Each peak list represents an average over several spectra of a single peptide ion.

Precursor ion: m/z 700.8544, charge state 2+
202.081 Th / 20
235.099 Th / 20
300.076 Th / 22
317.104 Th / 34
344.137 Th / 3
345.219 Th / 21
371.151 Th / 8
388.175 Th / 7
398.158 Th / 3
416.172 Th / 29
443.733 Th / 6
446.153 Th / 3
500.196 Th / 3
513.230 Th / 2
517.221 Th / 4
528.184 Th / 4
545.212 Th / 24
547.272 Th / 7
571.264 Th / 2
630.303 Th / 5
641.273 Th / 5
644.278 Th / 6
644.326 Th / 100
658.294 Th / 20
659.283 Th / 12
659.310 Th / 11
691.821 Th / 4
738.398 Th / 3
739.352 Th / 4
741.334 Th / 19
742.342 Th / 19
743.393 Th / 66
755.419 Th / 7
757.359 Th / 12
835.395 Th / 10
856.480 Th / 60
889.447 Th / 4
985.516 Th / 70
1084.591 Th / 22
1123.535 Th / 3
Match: SNDVEIVPSDGLR (99%)
Modifications: none
Calculated monoisotopic mass: 1399.6943 Da
Stretches of unproven order: S1-N2, S9-D10, G11-R13
Fragment ions: 202.081 is b2, 300.076 is b3-NH3, 317.104 is b3, 344.137 is int DVE, 345.219 is y3, 388.175 is a4, 398.158 is b4-H2O, 416.172 is b4, 517.221 is a5, 528.184 is b5-NH3, 545.212 is b5, 547.272 is y5, 630.303 is a6, 641.273 is b6-NH3, 644.326 is y6, 658.294 is b6, 739.352 is b7-H2O, 743.393 is y7, 757.359 is b7, 856.480 is y8, 985.516 is y9, 1084.591 is y10

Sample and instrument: Derived from Zea mays. Fragmentation = CID.